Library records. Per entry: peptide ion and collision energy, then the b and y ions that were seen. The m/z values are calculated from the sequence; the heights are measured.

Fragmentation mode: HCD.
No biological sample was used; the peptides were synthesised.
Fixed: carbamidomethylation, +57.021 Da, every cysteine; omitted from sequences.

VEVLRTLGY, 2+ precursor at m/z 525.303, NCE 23
182.081	185	y(1)
229.118	999	b(2)
239.103	370	y(2)
328.187	199	b(3)
349.713	13	b(6)^2+
352.187	22	y(3)
406.255	31	b(7)^2+
411.248	128	y(7)^2+
434.766	55	b(8)^2+
441.271	31	b(4)
453.234	30	y(4)
475.769	30	y(8)^2+
597.372	56	b(5)
609.336	175	y(5)
698.420	46	b(6)
722.420	361	y(6)
811.504	288	b(7)
821.488	942	y(7)
868.525	145	b(8)
950.531	151	y(8)

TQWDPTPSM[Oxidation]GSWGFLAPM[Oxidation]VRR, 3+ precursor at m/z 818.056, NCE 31
175.119	113	y(1)
230.114	999	b(2)
289.166	18	y(4)^2+
337.692	12	y(5)^2+
373.211	11	y(6)^2+
416.193	77	b(3)
531.220	66	b(4)
531.797	13	y(9)^2+
674.377	12	y(5)
696.864	49	y(12)^2+
770.382	25	y(13)^2+
813.898	30	y(14)^2+
862.424	199	y(15)^2+
912.948	46	y(16)^2+
961.474	658	y(17)^2+
1018.988	77	y(18)^2+
1112.027	106	y(19)^2+

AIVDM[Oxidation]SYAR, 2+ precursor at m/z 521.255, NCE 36
175.119	252	y(1)
185.128	999	b(2)
246.156	125	y(2)
284.197	40	b(3)
322.147	43	y(5)^2+
379.661	29	y(6)^2+
399.224	15	b(4)
409.219	163	y(3)
429.195	33	y(7)^2+
496.251	519	y(4)
643.287	514	y(5)
758.314	993	y(6)
857.382	851	y(7)

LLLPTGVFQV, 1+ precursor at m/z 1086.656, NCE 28
227.175	77	b(2)
246.145	36	y(2)
340.259	40	b(3)
393.213	81	y(3)
437.312	15	b(4)
492.282	6	y(4)
538.360	14	b(5)
549.303	26	y(5)
595.381	68	b(6)
650.351	16	y(6)
694.450	243	b(7)
747.404	999	y(7)
841.518	104	b(8)
860.488	243	y(8)
969.577	68	b(9)
973.572	5	y(9)

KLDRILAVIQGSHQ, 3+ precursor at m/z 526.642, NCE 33
147.076	999	y(1)
186.087	22	y(3)^2+
242.186	56	b(2)
257.161	39	b(4)^2+
278.627	67	y(5)^2+
284.135	433	y(2)
313.703	71	b(5)^2+
335.169	177	y(6)^2+
357.213	37	b(3)
370.245	228	b(6)^2+
371.167	122	y(3)
405.763	584	b(7)^2+
428.189	745	y(4)
455.298	625	b(8)^2+
511.840	177	b(9)^2+
513.314	147	b(4)
556.247	481	y(5)
575.869	91	b(10)^2+
604.380	41	b(11)^2+
626.398	99	b(5)
647.896	29	b(12)^2+
668.870	267	y(12)^2+
669.331	707	y(6)
716.425	110	b(13)^2+
725.412	526	y(13)^2+
739.482	138	b(6)
768.400	189	y(7)
810.520	437	b(7)
839.437	129	y(8)
909.588	507	b(8)
1022.672	124	b(9)

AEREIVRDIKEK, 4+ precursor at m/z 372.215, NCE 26
147.113	28	y(1)
179.098	3	b(3)^2+
201.087	9	b(2)
202.629	3	y(3)^2+
243.619	6	b(4)^2+
259.171	431	y(4)^2+
276.155	51	y(2)
300.161	1	b(5)^2+
323.842	3	b(8)^3+
334.210	6	y(8)^3+
357.188	7	b(3)
394.735	9	y(6)^2+
404.250	156	y(3)
427.746	24	b(7)^2+
429.258	65	y(10)^3+
444.269	57	y(7)^2+
447.249	13	b(11)^3+
472.272	283	y(11)^3+
485.259	999	b(8)^2+
500.811	15	y(8)^2+
517.334	4	y(4)
541.801	15	b(9)^2+
565.332	4	y(9)^2+
599.315	7	b(5)
605.849	12	b(10)^2+
698.383	4	b(6)

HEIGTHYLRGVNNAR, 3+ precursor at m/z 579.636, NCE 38
175.119	354	y(1)
246.156	42	y(2)
267.109	492	b(2)
380.193	47	b(3)
450.262	38	y(8)^2+
474.242	62	y(4)
531.794	68	y(9)^2+
538.262	76	b(5)
573.310	30	y(5)
600.323	89	y(10)^2+
630.332	243	y(6)
650.847	62	y(11)^2+
679.358	438	y(12)^2+
735.900	999	y(13)^2+
800.421	901	y(14)^2+
899.517	31	y(8)

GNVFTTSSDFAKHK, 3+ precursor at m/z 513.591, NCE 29
147.113	324	y(1)
172.072	709	b(2)
271.140	259	b(3)
284.172	147	y(2)
412.267	41	y(3)
460.235	149	y(8)^2+
483.304	40	y(4)
510.759	323	y(9)^2+
561.283	918	y(10)^2+
620.304	73	b(6)
628.301	78	b(12)^2+
634.817	999	y(11)^2+
684.351	340	y(12)^2+
696.831	53	b(13)^2+
832.431	82	y(7)
919.463	102	y(8)
1020.511	85	y(9)

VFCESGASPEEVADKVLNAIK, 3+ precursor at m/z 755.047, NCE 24
147.113	42	y(1)
247.144	181	b(2)
407.175	195	b(3)
536.217	47	b(4)
713.401	144	y(13)^2+
756.917	245	y(14)^2+
792.436	147	y(15)^2+
820.946	486	y(16)^2+
864.462	873	y(17)^2+
928.984	663	y(18)^2+
1008.999	999	y(19)^2+
1082.533	53	y(20)^2+

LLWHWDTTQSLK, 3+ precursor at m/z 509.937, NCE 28
147.113	71	y(1)
227.175	152	b(2)
260.197	29	y(2)
288.671	10	y(5)^2+
347.229	65	y(3)
475.287	53	y(4)
550.314	12	b(4)
558.278	701	y(9)^2+
576.335	86	y(5)
634.807	12	b(10)^2+
651.317	999	y(10)^2+
677.383	130	y(6)
707.859	615	y(11)^2+
792.410	203	y(7)
851.420	19	b(6)
952.468	15	b(7)
978.489	687	y(8)
1115.548	91	y(9)

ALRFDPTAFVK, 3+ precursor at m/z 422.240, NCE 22
147.113	155	y(1)
185.128	94	b(2)
197.128	7	y(3)^2+
232.647	44	y(4)^2+
246.181	109	y(2)
283.171	8	y(5)^2+
302.166	480	b(5)^2+
331.697	805	y(6)^2+
341.230	72	b(3)
350.692	215	b(6)^2+
389.211	23	y(7)^2+
393.250	305	y(3)
401.216	234	b(7)^2+
436.735	37	b(8)^2+
464.287	924	y(4)
488.298	87	b(4)
510.269	13	b(9)^2+
540.795	477	y(9)^2+
559.803	20	b(10)^2+
565.334	379	y(5)
597.338	244	y(10)^2+
603.325	999	b(5)
662.387	463	y(6)
700.378	122	b(6)
801.425	54	b(7)
872.462	24	b(8)
924.483	6	y(8)
1019.531	7	b(9)

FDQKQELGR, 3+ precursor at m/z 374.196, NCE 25
173.116	15	y(3)^2+
175.119	60	y(1)
232.140	379	y(2)
260.132	4	b(4)^2+
263.103	166	b(2)
301.666	12	y(5)^2+
324.161	10	b(5)^2+
345.224	373	y(3)
365.714	273	y(6)^2+
388.682	18	b(6)^2+
391.161	40	b(3)
429.743	245	y(7)^2+
474.267	392	y(4)
487.257	999	y(8)^2+
519.256	20	b(4)
602.326	471	y(5)
647.315	32	b(5)
730.421	198	y(6)
776.357	36	b(6)